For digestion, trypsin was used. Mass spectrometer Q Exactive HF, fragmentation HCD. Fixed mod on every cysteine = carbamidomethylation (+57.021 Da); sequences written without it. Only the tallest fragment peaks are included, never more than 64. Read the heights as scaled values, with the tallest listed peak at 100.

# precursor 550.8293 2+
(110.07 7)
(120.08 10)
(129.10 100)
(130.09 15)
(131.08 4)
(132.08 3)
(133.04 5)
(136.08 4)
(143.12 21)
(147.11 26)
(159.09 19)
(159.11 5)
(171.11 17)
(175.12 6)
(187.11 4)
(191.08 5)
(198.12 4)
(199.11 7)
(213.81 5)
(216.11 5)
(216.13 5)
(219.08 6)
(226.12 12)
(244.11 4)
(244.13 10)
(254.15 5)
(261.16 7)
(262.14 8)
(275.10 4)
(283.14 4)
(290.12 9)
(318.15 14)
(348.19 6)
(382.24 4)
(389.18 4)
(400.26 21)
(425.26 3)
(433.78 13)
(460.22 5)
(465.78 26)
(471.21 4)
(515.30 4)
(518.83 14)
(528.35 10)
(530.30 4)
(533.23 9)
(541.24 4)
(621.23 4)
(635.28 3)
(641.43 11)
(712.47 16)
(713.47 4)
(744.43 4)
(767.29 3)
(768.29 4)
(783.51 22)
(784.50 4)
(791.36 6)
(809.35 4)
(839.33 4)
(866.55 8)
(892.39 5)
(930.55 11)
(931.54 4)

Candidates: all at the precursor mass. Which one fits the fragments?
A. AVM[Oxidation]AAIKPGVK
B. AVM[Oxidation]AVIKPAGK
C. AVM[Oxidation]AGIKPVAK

Candidate A: AVM[Oxidation]AAIKPGVK. Matched b and y ions by option: 13 for A, 9 for B and 9 for C.

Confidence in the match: 99%
Peak annotations: 129.10: y1-18, 147.11: y1, 465.78: y9^2, 783.51: y8, 400.26: y4, 143.12: a2, 171.11: b2, 712.47: y7, 130.09: y1-17, 518.83: precursor-64^2, 318.15: b3, 433.78: y9-64^2, 641.43: y6, 930.55: y9, 528.35: y5, 290.12: internal M[Oxidation]AA, 866.55: y9-64, 254.15: b3-64, 460.22: b5, 389.18: b4, 515.30: y10^2